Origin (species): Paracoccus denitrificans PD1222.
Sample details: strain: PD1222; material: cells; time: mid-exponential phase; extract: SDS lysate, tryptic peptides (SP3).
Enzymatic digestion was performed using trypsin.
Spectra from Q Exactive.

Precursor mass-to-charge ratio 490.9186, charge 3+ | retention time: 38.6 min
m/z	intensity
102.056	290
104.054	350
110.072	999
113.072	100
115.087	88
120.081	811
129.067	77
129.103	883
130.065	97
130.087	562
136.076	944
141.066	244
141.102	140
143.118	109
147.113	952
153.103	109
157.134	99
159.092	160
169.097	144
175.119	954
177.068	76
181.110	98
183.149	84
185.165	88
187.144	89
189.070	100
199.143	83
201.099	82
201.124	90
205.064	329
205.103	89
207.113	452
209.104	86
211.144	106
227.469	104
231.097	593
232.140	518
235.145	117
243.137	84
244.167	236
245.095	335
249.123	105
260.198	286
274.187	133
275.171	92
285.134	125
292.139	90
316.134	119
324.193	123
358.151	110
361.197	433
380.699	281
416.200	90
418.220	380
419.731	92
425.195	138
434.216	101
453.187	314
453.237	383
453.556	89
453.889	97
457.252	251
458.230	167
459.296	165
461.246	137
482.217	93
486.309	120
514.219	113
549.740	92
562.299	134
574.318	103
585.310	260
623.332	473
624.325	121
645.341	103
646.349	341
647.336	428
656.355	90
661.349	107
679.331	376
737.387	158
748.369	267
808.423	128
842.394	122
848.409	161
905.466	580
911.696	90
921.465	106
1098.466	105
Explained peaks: 147.11: y(1) +K, 260.20: y(2) +I, 459.30: y(4) +QA, 574.32: y(5) +D, 737.39: y(6) +Y, 808.42: y(7) +A, 905.47: y(8) +P, 453.24: y(8)++, 679.33: y(12)++, 211.14: b(2) +IP, 129.10: y(1)-H2O, 130.09: y(1)-NH3, 647.34: y(12)-CH4SO++, 183.15: a(2), 316.13: int. PM[Oxidation]A, 104.05: imm(M), 110.07: imm(H), 136.08: imm(Y)
First choice: IPM[Oxidation]AHPAYDQAIK
Posterior probability: 99%
Formula: C66H103N17O19S; Calculated monoisotopic mass: 1469.7337 Da; Bonds covered: 9 of 12; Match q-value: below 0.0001; Taxon: Paracoccus denitrificans; Precursor neutral mass: 1469.734 Da